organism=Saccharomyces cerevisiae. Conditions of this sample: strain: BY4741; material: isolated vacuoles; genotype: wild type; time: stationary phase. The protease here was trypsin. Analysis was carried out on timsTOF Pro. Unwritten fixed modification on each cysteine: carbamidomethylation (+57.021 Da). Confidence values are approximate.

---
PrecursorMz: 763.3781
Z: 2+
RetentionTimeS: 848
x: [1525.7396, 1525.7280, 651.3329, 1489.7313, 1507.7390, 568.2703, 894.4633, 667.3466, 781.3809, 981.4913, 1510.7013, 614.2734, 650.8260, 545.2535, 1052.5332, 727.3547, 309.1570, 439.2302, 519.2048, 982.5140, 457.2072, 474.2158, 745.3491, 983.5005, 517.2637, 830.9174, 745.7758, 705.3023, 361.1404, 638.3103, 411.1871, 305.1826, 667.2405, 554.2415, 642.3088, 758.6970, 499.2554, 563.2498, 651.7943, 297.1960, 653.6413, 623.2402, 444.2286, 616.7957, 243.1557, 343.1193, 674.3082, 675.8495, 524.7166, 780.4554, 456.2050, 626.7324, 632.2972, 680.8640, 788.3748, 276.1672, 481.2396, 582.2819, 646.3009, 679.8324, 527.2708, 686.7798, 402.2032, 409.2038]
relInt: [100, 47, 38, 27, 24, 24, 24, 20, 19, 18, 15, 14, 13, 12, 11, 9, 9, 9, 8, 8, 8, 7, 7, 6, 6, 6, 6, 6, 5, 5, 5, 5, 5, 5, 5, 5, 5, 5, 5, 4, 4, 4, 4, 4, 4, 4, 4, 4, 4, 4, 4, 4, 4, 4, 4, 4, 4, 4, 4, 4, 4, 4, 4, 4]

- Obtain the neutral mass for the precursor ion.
  That works out to 1524.742 Da: (m/z − 1.00728) × 2.

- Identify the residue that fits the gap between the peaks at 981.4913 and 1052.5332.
  Gap: 71.0419 | Match: alanine (A) | Residue mass: 71.0371

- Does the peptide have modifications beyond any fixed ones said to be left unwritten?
  No modification to report.

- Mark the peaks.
  276.17 y2+, 439.23 y3+, 568.27 y4+, 667.35 y5+, 781.38 y6+, 894.46 y7+, 981.49 y8+, 1052.53 y9+, 474.22 b5+, 545.25 b6+, 632.30 b7+, 582.28 y10-H2O++, 456.21 b5-H2O+, 614.27 b7-H2O+, 727.35 b8-H2O+, 517.26 a6+, 1525.74 precursor+

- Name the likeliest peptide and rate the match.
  {"GLSSEASLNVEYTR": 0.99}

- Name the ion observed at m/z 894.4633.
  The peak at m/z 894.4633 is assigned to y7+, which represents the last 7 residues (LNVEYTR), charge 1+.